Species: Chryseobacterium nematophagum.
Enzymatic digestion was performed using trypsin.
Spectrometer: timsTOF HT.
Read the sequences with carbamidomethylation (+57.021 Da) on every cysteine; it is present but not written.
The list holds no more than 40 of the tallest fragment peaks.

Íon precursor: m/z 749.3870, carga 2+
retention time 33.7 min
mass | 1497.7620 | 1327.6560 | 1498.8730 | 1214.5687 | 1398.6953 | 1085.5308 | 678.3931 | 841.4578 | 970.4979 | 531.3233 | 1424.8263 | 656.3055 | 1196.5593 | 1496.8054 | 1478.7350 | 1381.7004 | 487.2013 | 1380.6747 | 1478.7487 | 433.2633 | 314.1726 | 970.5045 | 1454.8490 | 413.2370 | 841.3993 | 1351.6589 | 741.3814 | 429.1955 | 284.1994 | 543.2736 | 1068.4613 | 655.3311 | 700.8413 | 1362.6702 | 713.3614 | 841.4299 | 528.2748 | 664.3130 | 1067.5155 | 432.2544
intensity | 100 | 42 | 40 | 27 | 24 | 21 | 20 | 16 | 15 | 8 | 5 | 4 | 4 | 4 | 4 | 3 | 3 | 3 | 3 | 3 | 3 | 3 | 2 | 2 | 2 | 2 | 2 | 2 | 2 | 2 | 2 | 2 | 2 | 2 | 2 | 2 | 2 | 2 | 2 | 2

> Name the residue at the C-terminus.
It is lysine (K).

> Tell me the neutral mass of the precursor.
Mass (neutral) 1496.759 Da, computed as (m/z − 1.00728) × 2.

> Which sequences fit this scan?
VALEDEYFVERK
Est. probability: 99%

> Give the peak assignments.
432.2544 (y3), 531.3233 (y4), 678.3931 (y5), 841.4578 (y6), 970.4979 (y7), 1085.5308 (y8), 543.2736 (y8++), 1214.5687 (y9), 1327.6560 (y10), 1398.6953 (y11), 284.1994 (b3), 413.2370 (b4), 528.2748 (b5), 1351.6589 (b11), 1067.5155 (y8-H2O), 1196.5593 (y9-H2O), 655.3311 (y10-H2O++), 1380.6747 (y11-H2O), 1497.7620 (p), 314.1726 (ALE internal), 429.1955 (ALED internal), 487.2013 (LEDE internal)